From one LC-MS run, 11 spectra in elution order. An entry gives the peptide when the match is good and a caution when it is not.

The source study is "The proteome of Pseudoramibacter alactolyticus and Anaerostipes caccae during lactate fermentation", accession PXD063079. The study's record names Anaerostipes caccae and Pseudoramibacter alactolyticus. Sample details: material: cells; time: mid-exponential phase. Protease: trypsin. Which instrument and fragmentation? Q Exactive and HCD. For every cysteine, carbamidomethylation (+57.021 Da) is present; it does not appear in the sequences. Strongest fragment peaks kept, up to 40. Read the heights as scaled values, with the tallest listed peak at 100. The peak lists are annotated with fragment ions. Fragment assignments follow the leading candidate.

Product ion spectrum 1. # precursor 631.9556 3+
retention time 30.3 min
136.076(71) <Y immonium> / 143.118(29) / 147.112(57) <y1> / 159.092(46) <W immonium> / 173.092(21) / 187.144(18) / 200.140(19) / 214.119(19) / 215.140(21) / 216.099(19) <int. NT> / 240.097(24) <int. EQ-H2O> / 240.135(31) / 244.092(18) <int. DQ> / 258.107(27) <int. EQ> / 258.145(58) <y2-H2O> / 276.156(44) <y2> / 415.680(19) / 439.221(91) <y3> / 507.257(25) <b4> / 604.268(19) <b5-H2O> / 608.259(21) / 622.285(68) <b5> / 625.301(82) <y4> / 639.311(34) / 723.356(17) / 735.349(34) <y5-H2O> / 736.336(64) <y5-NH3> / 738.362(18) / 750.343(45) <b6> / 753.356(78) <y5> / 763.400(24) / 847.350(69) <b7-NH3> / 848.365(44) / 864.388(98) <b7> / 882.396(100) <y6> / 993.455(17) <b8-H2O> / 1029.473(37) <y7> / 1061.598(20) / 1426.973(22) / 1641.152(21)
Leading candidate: KYNTDQNFEQWYEK via the M+1 peak, very strong, 99%
Protein's organism: Anaerostipes caccae

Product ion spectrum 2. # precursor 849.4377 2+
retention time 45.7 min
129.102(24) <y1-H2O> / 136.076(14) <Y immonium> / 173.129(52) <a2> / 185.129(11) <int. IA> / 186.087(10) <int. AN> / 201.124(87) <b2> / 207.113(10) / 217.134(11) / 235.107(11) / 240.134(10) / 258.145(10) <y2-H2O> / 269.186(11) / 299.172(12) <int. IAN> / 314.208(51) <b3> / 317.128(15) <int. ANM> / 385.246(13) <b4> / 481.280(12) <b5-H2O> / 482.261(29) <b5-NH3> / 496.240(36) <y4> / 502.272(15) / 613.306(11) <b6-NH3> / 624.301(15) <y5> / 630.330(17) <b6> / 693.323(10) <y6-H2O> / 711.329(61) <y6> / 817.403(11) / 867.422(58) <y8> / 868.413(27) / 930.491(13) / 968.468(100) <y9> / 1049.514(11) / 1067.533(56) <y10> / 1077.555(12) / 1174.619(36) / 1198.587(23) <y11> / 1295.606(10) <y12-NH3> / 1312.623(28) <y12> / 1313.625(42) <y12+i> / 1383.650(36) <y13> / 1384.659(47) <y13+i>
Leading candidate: SLIANMVTGVSQGYEK via the M+1 peak, very strong, 99%
Protein's organism: Anaerostipes caccae

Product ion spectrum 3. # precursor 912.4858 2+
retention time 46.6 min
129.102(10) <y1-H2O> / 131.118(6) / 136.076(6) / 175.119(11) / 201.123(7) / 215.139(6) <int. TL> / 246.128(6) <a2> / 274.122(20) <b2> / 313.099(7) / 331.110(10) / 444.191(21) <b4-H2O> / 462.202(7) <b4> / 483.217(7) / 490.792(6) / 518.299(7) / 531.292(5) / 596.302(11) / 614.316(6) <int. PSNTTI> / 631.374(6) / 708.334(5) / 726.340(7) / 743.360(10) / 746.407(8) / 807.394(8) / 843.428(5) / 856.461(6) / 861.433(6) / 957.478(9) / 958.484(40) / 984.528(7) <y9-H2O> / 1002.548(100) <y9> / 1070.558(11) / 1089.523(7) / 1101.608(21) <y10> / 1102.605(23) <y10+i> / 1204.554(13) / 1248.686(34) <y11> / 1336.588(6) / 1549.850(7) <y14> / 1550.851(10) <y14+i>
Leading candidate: ICSTLFVPSNTTIELK via the M+1 peak, strong, 90%
Protein's organism: Anaerostipes caccae

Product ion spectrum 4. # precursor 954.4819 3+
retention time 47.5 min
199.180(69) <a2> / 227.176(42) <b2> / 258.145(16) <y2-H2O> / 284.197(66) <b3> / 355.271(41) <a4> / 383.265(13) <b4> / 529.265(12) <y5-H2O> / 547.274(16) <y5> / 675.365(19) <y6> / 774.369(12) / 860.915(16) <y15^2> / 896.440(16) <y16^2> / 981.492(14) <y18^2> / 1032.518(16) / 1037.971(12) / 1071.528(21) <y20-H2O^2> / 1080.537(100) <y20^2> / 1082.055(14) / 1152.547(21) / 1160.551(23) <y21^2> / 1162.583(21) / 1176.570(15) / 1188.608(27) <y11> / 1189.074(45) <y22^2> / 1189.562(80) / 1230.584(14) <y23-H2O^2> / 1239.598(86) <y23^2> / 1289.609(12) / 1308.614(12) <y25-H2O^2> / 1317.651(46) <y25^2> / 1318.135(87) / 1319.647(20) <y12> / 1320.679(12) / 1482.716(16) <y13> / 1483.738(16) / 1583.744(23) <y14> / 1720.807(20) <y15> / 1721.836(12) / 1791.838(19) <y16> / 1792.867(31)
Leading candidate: LLGVTGCPTGIAHTYMAEEALKEAAEK via the M+1 peak, very strong, 99%
Protein's organism: Anaerostipes caccae

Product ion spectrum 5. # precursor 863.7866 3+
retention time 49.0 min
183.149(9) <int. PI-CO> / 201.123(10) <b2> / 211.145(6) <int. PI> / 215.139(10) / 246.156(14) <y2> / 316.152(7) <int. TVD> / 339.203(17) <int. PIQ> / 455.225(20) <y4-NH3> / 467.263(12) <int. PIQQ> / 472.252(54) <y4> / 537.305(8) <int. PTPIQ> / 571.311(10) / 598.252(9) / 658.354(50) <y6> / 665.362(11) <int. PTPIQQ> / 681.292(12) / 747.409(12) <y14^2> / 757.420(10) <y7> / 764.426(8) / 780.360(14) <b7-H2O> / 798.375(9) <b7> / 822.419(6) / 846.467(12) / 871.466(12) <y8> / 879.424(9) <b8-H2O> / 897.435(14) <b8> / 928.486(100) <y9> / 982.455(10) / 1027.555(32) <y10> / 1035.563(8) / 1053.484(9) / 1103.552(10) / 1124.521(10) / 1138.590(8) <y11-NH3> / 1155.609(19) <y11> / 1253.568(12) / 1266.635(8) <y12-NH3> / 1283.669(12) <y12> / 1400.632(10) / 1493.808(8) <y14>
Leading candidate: VTVDYYGVPTPIQQVGNVSVPEAR via the M+1 peak, very strong, 99%
Protein's organism: Anaerostipes caccae

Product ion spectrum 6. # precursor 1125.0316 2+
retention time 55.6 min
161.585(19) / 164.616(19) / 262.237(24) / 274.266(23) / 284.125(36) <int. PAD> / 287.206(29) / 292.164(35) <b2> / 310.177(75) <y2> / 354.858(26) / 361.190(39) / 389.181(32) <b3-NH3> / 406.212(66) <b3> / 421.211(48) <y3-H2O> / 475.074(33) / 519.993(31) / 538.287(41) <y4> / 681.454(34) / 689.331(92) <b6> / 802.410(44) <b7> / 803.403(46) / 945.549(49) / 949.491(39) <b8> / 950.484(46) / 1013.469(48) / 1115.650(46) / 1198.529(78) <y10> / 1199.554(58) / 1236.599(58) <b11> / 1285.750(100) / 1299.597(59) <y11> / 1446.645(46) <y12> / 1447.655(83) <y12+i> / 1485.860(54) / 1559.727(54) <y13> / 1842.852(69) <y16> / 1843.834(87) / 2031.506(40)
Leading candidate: KYNPADIFTGEMDDLVEYK via the M+1 peak, very strong, 99%
Protein's organism: Anaerostipes caccae

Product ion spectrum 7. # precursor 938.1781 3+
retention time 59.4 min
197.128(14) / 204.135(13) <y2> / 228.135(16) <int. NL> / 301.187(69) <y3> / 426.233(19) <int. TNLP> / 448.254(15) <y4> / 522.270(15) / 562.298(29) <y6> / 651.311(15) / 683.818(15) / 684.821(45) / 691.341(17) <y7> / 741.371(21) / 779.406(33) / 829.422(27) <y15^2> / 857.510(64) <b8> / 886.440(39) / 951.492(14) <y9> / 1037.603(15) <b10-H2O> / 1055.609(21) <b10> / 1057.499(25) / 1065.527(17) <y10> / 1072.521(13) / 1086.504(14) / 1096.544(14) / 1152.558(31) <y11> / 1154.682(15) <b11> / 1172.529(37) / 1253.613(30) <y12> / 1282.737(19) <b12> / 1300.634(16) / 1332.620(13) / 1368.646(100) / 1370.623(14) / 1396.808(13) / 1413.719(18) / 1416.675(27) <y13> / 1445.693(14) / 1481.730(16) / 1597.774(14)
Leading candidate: KLTVSTNLPTVQLYTSNFLEGGFPGK via the M+1 peak, very strong, 99%
Protein's organism: Anaerostipes caccae

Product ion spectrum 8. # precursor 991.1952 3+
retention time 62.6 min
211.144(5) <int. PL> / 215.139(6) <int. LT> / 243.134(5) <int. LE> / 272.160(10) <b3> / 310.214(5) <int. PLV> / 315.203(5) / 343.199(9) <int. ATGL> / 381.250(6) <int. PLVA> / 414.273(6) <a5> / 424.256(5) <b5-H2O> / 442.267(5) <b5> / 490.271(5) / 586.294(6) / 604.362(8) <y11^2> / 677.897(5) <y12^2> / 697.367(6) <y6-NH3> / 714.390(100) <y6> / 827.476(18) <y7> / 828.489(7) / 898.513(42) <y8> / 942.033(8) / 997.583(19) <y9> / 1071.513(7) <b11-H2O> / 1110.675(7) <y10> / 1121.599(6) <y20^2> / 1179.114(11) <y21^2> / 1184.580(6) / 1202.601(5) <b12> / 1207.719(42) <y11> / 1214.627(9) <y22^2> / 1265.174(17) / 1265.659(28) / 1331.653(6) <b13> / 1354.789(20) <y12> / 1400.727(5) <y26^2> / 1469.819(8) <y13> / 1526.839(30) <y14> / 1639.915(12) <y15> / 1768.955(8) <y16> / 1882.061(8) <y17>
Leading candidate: VATGLTADCTVLEIGDFPLVAIPGREQK via the M+1 peak, very strong, 99%
Protein's organism: Anaerostipes caccae

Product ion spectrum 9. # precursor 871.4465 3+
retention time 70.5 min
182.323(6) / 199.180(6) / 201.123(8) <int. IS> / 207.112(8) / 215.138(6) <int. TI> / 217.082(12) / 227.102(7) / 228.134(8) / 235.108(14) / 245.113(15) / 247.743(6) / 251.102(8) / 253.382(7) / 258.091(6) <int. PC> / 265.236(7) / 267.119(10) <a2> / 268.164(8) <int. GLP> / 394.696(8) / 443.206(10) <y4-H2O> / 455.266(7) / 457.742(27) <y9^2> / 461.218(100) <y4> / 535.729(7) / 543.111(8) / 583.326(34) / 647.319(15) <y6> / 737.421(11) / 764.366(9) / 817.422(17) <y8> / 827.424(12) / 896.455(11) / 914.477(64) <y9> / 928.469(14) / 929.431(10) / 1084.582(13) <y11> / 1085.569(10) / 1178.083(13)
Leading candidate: MYLGDIYTISAN(deam)LAGLPGISVPCGK via the M+1 peak, weak, 55%

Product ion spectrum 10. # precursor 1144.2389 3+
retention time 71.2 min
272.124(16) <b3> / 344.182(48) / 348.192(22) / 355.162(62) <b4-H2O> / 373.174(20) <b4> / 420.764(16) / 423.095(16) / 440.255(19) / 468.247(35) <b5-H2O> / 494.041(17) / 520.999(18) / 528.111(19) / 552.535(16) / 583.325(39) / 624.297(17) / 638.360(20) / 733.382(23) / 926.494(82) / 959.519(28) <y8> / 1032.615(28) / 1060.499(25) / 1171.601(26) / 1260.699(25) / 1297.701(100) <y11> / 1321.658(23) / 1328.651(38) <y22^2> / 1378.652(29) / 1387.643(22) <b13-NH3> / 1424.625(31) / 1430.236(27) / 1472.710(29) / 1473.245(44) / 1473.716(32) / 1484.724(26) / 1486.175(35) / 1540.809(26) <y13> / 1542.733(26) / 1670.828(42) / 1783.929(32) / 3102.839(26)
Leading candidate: DVGTISSLWEANMELLEENPQLNLNDDKLK via the M+2 peak, weak, 40%; DVGTISSLWEANMELLEEN(deam)PQLNLNDDKLK via the M+1 peak, very weak, 15%
Either deamidation, or the instrument picked a heavier isotope.

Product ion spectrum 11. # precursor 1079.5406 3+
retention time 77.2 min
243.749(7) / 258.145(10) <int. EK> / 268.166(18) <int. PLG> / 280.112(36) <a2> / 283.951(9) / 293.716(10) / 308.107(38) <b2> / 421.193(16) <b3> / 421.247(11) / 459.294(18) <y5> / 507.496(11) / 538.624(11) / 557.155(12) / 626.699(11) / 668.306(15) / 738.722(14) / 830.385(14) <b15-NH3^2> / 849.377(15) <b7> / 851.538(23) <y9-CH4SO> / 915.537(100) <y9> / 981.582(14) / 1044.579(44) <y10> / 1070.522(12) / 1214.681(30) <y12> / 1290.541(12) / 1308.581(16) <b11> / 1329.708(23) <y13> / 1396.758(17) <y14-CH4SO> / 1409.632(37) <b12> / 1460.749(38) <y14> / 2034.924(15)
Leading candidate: CFIDAIEKDTDTPLGVMDGLEPVLM(ox)GLAAK via the M+1 peak, moderate, 80%; CFIDAIEKDTDTPLGVMDGLEP(ox)VLMGLAAK via the M+1 peak, very weak, 5%
Localization is not certain.
Protein's organism: Anaerostipes caccae